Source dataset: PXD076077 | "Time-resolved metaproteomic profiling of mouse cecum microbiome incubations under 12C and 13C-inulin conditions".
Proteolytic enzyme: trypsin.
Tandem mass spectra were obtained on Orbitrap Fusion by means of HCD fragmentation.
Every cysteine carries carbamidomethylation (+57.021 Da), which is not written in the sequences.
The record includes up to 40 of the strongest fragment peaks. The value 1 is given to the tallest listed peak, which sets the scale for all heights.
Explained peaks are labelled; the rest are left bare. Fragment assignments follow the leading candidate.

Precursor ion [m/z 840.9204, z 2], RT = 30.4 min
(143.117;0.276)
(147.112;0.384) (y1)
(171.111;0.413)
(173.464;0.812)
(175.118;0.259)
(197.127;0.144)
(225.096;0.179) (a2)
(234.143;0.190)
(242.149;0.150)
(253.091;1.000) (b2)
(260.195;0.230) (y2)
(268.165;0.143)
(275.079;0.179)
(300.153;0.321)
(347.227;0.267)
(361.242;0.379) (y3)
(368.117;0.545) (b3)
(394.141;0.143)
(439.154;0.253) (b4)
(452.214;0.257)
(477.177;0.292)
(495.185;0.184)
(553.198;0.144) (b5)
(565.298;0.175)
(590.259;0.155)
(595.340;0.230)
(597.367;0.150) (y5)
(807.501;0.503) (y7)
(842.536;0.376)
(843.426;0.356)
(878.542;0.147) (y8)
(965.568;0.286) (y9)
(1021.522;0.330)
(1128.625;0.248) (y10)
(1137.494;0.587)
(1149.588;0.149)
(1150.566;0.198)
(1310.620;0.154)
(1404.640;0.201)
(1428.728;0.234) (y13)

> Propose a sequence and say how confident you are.
* DHDANYSAPLHVTLK: high, 99%

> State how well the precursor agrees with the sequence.
The m/z should be 840.9206 in theory, so the error is -0.3 ppm.

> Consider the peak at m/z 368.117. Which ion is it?
At m/z 368.117 the ion is b3, which denotes the first 3 residues (DHD), charge 1+.